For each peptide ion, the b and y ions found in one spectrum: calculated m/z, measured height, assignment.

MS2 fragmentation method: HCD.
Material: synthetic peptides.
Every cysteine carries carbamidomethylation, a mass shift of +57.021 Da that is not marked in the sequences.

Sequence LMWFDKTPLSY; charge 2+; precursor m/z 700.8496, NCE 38
182.081 | 100.0% = y1
245.132 | 32.0% = b2
269.113 | 87.0% = y2
382.197 | 8.0% = y3
431.211 | 18.0% = b3
479.250 | 80.0% = y4
578.280 | 10.0% = b4
580.298 | 19.0% = y5
693.307 | 4.0% = b5
708.393 | 10.0% = y6
821.401 | 5.0% = b6
823.420 | 15.0% = y7
922.449 | 20.0% = b7
970.488 | 15.0% = y8
1019.502 | 3.0% = b8
1156.567 | 5.0% = y9

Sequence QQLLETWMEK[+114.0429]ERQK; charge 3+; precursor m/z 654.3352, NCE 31
147.113 | 7.0% = y1
257.124 | 9.0% = b2
275.171 | 3.0% = y2
370.208 | 3.0% = b3
401.730 | 6.0% = y5++
431.272 | 14.0% = y3
466.251 | 9.0% = y6++
531.772 | 16.0% = y7++
560.315 | 14.0% = y4
624.811 | 29.0% = y8++
675.335 | 69.0% = y9++
739.856 | 100.0% = y10++
796.398 | 93.0% = y11++
802.453 | 20.0% = y5
843.917 | 7.0% = b12++
852.941 | 76.0% = y12++
899.462 | 3.0% = b7
907.946 | 6.0% = b13++
916.970 | 5.0% = y13++
931.496 | 29.0% = y6
1062.536 | 29.0% = y7
1248.615 | 8.0% = y8
1349.663 | 3.0% = y9
1478.706 | 2.0% = y10

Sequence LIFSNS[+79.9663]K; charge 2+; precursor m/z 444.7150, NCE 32
147.113 | 22.0% = y1
227.175 | 56.0% = b2
314.111 | 6.0% = y2
331.631 | 4.0% = y5++
428.154 | 4.0% = y3
515.186 | 28.0% = y4
662.255 | 100.0% = y5
775.339 | 13.0% = y6

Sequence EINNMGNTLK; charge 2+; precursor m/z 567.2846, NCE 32
147.113 | 31.0% = y1
243.134 | 15.0% = b2
260.197 | 16.0% = y2
357.177 | 3.0% = b3
361.245 | 18.0% = y3
471.220 | 3.0% = b4
475.287 | 11.0% = y4
532.309 | 100.0% = y5
602.260 | 2.0% = b5
663.349 | 51.0% = y6
777.392 | 40.0% = y7
891.435 | 89.0% = y8
1004.519 | 2.0% = y9

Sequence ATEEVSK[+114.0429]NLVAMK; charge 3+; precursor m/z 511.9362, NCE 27
147.113 | 44.0% = y1
173.092 | 70.0% = b2
278.153 | 39.0% = y2
302.135 | 7.0% = b3
349.190 | 100.0% = y3
431.177 | 22.0% = b4
448.259 | 82.0% = y4
459.265 | 16.0% = y7++
502.781 | 62.0% = y8++
530.246 | 13.0% = b5
552.316 | 49.0% = y9++
561.343 | 33.0% = y5
616.837 | 31.0% = y10++
675.386 | 76.0% = y6
681.358 | 89.0% = y11++
731.882 | 42.0% = y12++
917.524 | 15.0% = y7
973.458 | 5.0% = b8
1004.556 | 47.0% = y8
1086.543 | 5.0% = b9
1103.624 | 10.0% = y9
1232.667 | 4.0% = y10

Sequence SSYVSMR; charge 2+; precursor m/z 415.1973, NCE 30
175.071 | 20.0% = b2
175.119 | 22.0% = y1
306.159 | 5.0% = y2
328.165 | 3.0% = y5++
338.135 | 9.0% = b3
393.191 | 86.0% = y3
492.260 | 100.0% = y4
655.323 | 89.0% = y5
742.355 | 14.0% = y6

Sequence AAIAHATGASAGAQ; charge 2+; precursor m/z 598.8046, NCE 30
147.076 | 100.0% = y1
218.114 | 28.0% = y2
256.166 | 2.0% = b3
275.135 | 14.0% = y3
346.172 | 7.0% = y4
426.222 | 5.0% = b10++
433.204 | 6.0% = y5
461.741 | 4.0% = b11++
464.262 | 7.0% = b5
490.251 | 16.0% = b12++
535.299 | 12.0% = b6
636.346 | 10.0% = b7
693.368 | 7.0% = b8
764.405 | 22.0% = b9
851.437 | 14.0% = b10
870.406 | 2.0% = y10
922.474 | 11.0% = b11
979.496 | 34.0% = b12
1050.533 | 38.0% = b13